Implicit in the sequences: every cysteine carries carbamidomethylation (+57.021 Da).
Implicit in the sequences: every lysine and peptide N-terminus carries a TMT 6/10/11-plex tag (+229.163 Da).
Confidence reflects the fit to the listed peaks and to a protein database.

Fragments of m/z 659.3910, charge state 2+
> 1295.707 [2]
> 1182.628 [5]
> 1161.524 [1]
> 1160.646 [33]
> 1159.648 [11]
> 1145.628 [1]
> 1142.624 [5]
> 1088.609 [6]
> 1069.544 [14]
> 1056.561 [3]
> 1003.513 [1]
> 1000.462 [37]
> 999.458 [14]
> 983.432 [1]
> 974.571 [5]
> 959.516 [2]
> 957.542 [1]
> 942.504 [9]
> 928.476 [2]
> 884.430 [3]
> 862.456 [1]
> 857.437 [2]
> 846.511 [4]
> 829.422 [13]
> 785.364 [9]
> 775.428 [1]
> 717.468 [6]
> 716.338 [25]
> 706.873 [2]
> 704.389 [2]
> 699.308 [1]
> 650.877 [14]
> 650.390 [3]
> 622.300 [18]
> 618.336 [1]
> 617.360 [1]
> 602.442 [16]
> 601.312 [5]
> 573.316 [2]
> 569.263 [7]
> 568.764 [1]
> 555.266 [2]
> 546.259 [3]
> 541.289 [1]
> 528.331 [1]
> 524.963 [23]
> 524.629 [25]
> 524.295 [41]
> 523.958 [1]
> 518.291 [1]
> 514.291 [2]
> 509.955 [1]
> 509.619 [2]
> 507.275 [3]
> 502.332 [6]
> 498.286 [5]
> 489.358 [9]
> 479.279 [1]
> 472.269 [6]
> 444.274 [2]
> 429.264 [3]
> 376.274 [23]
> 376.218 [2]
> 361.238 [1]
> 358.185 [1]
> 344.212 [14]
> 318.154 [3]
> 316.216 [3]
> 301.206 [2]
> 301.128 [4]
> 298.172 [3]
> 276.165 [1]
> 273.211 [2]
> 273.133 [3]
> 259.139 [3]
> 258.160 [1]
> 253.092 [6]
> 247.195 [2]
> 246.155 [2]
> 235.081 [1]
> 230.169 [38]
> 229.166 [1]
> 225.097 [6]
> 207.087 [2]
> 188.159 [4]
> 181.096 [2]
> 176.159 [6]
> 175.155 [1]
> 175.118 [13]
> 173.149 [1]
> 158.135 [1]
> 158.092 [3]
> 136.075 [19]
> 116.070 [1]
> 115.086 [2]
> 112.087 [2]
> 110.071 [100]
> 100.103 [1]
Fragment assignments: 230.169 -> cleaved tag; 716.338 -> b4; 376.274 -> y1; 602.442 -> y3; 344.212 -> b1; 650.877 -> parent-NH3(2+); 829.422 -> b5; 489.358 -> y2; 942.504 -> b6; 472.269 -> b2; 717.468 -> y4; 601.312 -> b3; 974.571 -> y6; 846.511 -> y5; 316.216 -> a1; 650.390 -> parent-H2O(2+); 573.316 -> a3; 444.274 -> a2; 957.542 -> y6-NH3; 699.308 -> b4-NH3; 479.279 -> y6-NH3(2+)
Peptide call: NQEDLLK
Probability: 0.90
Other contenders: NQEDIIK [0.05]
The sequence fits with Ile and with Leu.
Mods: only the fixed ones | Monoisotopic mass: 1316.7706 Da | Error: -2.4 ppm | Bonds covered: 6 of 6 | Precursor neutral mass: 1316.767 Da

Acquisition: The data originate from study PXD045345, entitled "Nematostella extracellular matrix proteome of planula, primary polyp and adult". The sample is from Nematostella vectensis. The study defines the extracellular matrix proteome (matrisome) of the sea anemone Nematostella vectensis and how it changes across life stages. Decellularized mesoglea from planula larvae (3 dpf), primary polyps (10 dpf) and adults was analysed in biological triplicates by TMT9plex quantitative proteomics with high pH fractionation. Experimental condition: material: decellularized mesoglea (extracellular matrix). Protease for the digest: trypsin. Data were collected on Q Exactive.